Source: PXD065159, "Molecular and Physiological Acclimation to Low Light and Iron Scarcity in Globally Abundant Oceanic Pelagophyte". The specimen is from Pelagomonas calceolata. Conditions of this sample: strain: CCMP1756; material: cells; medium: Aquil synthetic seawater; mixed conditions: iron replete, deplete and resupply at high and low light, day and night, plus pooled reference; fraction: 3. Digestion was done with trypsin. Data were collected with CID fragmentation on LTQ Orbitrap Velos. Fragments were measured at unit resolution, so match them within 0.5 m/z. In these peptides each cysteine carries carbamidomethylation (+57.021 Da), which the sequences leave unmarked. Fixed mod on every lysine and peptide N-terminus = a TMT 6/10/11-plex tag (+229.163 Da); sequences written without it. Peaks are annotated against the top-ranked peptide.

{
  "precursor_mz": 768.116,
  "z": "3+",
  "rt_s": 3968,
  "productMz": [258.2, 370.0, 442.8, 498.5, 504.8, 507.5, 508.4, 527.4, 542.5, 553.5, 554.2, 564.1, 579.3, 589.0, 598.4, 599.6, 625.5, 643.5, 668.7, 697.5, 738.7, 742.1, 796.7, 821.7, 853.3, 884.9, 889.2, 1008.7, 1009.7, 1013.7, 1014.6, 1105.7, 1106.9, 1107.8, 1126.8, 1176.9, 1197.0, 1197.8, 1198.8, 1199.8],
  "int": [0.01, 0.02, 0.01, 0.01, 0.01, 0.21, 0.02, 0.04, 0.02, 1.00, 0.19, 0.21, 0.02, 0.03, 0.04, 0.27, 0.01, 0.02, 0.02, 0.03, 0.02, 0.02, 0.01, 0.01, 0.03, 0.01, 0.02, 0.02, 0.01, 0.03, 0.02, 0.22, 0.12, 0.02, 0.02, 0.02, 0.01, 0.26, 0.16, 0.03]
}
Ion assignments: 527.4: y5, 598.4: y6, 697.5: y7, 1008.7: y10, 1105.7: y11, 553.5: y11^2, 589.0: y12^2, 542.5: b3, 643.5: b4, 1013.7: b7, 507.5: b7^2, 1126.8: b8, 564.1: b8^2, 1197.8: b9, 599.6: b9^2, 853.3: b14^2, 1009.7: y10 13C, 1014.6: b7 13C, 1106.9: y11 13C, 1198.8: b9 13C
Best candidate: QLATLQELAPPDVVAPIAAR
Conf.: near certain
Modified residues: only the fixed ones
Elemental formula: C101[13C]4H177N26[15N]O30
Calculated mass: 2301.3259 Da
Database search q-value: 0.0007
Protein match: ACT domain-containing protein (PCAL00307_LOCUS16441, A0A7S4A1U3)
Organism: Pelagomonas calceolata